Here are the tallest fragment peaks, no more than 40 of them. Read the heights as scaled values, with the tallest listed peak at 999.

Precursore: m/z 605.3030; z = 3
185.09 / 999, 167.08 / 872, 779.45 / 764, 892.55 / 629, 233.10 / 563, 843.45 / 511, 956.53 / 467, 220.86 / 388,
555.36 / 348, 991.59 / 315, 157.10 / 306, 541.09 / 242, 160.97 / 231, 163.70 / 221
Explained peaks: 843.45 y7, 956.53 y8, 555.36 y5-64, 779.45 y7-64, 233.10 a2
Likeliest peptide: EMPSDAQVISHALM(ox)LR (prob. 60%)

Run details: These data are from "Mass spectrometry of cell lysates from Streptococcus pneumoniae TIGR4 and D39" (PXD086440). Organisms in this study: Streptococcus pneumoniae TIGR4 and Streptococcus pneumoniae D39. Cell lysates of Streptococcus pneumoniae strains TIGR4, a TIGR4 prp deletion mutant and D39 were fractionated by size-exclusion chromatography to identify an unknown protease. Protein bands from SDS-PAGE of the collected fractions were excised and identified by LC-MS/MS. Protease: trypsin. Acquisition was done on Q Exactive HF.